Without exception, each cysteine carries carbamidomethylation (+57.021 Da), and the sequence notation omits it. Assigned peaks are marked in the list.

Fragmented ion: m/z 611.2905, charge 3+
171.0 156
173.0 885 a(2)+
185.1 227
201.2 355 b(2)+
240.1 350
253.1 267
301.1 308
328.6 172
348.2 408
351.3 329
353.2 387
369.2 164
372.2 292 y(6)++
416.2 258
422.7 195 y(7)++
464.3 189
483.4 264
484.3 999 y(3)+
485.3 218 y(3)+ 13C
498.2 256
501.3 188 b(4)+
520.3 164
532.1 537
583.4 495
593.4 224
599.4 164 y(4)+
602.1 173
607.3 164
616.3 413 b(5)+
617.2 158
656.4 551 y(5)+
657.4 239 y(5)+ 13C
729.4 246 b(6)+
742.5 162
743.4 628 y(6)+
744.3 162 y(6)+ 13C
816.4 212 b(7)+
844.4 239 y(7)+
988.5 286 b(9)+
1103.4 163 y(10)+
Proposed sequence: SLYHDISGDTSGDYR(+10.01)K(+8.01)
Confidence in the match: very strong
Formula: C65[13C]12H116N16[15N]6O29
Monoisotopic mass: 1830.8503 Da
Precursor mass error: -0.4 ppm
Explained intensity: 53%
Order taken from the database: S1-L2, Y3-H4, G8-D9, Y14-K16

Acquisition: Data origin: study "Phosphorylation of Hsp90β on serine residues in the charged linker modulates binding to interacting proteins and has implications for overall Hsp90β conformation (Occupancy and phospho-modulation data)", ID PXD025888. The origin of the sample is Homo sapiens. Which instrument? Orbitrap Fusion. MS2 resolution: low (0.5 m/z tolerance).